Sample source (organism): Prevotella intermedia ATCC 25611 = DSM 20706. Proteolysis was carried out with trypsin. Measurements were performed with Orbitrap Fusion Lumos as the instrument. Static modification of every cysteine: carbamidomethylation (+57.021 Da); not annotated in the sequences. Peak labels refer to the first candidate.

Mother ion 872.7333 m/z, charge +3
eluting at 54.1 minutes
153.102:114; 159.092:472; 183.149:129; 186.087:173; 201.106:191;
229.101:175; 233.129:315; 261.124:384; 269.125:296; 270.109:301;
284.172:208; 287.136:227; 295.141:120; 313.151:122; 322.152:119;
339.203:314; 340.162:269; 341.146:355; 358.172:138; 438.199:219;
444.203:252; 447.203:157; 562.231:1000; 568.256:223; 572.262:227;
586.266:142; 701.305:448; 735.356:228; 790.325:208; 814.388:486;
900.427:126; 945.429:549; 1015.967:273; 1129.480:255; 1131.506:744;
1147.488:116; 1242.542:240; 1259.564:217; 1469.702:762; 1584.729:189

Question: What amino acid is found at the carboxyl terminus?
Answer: K, that is, lysine.

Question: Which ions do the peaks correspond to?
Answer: 562.23 PYWD internal, 1469.70 y11, 1131.51 y8, 945.43 y7, 814.39 y6, 159.09 imm W, 701.31 y5, 261.12 PY internal, 341.15 b4-NH3, 233.13 PY-CO internal, 339.20 PLQ internal, 270.11 b3-NH3, 269.13 b3-H2O, 1015.97 y15++, 340.16 b4-H2O, 1129.48 b10-H2O, 444.20 y3, 1242.54 y9-NH3, 735.36 y11++, 287.14 b3, 572.26 y4, 568.26 b6-H2O, 438.20 b5-NH3, 1259.56 y9, 284.17 y2, 790.33 PMPYWD internal, 201.11 PM-CO internal, 1584.73 y12, 229.10 PM internal, 186.09 b2, 447.20 PYW internal, 586.27 b6, 358.17 b4, 1147.49 b10

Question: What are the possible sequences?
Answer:
1. QGTAPMPYWDPLQWMIEQCHK [almost certain, 99%]

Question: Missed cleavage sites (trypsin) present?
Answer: Zero.

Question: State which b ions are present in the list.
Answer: b2, b3, b4, b6 and b10.